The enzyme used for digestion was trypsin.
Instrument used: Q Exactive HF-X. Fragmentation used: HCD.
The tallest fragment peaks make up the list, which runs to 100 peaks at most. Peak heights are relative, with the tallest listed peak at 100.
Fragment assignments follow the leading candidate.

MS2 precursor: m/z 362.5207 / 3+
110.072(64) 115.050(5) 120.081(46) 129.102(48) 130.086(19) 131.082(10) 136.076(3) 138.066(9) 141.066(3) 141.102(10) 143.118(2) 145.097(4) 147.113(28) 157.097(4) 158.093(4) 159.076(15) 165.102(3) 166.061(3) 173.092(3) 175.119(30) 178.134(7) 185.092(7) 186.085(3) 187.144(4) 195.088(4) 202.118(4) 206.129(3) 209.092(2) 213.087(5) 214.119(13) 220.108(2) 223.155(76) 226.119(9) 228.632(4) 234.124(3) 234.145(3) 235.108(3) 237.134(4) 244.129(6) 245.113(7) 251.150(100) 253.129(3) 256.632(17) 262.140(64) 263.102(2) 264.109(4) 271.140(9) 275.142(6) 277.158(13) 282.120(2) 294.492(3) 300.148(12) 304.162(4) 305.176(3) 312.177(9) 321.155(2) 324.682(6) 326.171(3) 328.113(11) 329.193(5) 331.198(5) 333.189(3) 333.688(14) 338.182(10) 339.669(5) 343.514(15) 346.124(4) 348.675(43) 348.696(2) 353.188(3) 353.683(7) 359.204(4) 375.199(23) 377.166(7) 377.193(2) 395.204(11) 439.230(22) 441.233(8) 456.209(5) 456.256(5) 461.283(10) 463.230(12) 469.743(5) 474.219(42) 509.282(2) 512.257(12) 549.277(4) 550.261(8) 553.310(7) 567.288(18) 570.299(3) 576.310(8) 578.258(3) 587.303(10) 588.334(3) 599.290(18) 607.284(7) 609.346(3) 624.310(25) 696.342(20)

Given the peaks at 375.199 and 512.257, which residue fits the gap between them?
A difference of 137.058 is observed; it matches histidine (H), residue mass 137.059.

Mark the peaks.
175.119 -> y1+, 304.162 -> y2+, 375.199 -> y3+, 512.257 -> y4+, 256.632 -> y4++, 599.290 -> y5+, 300.148 -> y5++, 696.342 -> y6+, 348.675 -> y6++, 469.743 -> y7++, 158.093 -> y1-NH3+, 339.669 -> y6-H2O++, 110.072 -> imm H, 120.081 -> imm F

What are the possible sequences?
FK[+114.0429]PSHAER
Match confidence: 99%
Other possibilities: none found

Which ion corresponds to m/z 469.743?
The m/z 469.743 peak is y7++, meaning the last 7 residues (KPSHAER), charge 2+.